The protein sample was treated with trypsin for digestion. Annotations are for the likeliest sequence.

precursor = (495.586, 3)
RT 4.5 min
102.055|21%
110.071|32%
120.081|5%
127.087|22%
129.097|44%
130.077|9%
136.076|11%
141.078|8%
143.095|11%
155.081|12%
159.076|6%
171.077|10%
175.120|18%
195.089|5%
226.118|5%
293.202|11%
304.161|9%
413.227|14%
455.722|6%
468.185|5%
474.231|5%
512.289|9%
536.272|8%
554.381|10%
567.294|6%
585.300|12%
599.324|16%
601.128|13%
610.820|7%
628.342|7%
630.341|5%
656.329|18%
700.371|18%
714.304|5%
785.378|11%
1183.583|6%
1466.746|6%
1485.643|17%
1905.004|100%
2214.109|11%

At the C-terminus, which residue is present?
Arginine, symbol R.

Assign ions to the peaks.
y1 = 175.120 | y3 = 413.227 | y4 = 512.289 | y5 = 599.324 | y6 = 700.371 | b5 = 585.300 | b6 = 656.329 | b7 = 785.378 | b5-H2O = 567.294 | a1 = 102.055 | a6 = 628.342 | immonium H = 110.071

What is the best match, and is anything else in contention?
ERPTTAETSVTHR (prob. 0.99)

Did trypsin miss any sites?
Zero missed sites.